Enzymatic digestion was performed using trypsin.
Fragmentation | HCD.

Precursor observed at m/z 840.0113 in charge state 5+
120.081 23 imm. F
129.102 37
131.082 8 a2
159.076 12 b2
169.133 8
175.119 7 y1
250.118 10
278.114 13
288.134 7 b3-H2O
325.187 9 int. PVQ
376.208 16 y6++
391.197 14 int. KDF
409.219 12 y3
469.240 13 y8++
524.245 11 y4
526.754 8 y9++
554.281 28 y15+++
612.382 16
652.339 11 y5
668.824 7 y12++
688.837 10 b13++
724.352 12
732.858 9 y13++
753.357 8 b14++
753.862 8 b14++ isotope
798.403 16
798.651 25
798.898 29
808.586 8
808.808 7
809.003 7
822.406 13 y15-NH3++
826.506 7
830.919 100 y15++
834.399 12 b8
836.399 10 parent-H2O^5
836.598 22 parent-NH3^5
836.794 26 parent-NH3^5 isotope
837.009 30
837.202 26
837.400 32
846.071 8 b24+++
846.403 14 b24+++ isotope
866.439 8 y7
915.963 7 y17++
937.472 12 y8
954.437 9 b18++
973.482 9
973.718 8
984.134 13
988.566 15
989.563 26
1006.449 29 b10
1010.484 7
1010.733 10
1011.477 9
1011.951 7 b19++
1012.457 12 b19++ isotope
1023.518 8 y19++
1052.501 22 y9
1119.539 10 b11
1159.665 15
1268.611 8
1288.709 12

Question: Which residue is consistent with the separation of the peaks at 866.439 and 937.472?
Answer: The step is 71.033; alanine (A) has residue mass 71.037 and matches it.

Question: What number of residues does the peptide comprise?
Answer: It contains 39 residues.

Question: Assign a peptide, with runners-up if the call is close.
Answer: GTFDGDKLGDLKEEGDVMDKTNGLPVQNGIDADVKDFSR (secure, 99%)

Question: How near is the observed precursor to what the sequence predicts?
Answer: Calculated m/z: 840.0076; error: +4.4 ppm.

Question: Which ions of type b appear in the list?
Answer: b2, b8, b10, b11, b13, b14, b18, b19 and b24.